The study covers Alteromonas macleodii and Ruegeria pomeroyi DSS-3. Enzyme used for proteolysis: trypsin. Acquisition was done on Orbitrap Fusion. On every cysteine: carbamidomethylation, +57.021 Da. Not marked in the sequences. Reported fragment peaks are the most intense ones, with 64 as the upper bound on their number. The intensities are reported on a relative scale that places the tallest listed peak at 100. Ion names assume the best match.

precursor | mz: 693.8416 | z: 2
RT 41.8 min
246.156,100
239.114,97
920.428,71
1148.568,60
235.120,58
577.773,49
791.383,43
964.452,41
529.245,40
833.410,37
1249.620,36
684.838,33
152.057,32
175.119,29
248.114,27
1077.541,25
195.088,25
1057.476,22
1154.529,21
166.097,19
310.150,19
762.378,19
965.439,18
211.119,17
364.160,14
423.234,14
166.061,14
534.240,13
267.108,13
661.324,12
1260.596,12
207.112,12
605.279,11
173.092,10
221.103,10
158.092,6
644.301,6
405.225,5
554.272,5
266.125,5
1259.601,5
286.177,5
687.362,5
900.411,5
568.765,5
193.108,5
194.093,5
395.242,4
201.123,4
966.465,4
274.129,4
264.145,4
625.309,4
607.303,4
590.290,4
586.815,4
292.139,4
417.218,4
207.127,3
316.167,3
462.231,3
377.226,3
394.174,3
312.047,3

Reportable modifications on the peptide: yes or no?
No, none to report.

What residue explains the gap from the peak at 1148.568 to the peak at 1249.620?
The residue mass of threonine (T) is 101.048, which matches the gap of 101.052.

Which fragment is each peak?
158.092 y1-NH3, 173.092 internal TA, 175.119 y1, 211.119 a2, 221.103 b2-H2O, 239.114 b2, 246.156 y2, 286.177 internal TAL, 292.139 b3-H2O, 310.150 b3, 316.167 internal ALM, 395.242 a4, 405.225 b4-H2O, 417.218 internal TALM, 423.234 b4, 462.231 y4, 554.272 b5, 590.290 y5, 607.303 b6-H2O, 625.309 b6, 644.301 y6-NH3, 661.324 y6, 684.838 precursor-H2O^2, 762.378 y7, 833.410 y8, 964.452 y9, 1077.541 y10, 1148.568 y11, 1249.620 y12

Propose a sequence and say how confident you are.
HTALMATAQTDAR - firm

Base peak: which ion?
m/z 246.156 represents y2, namely the last 2 residues (AR), charge 1+.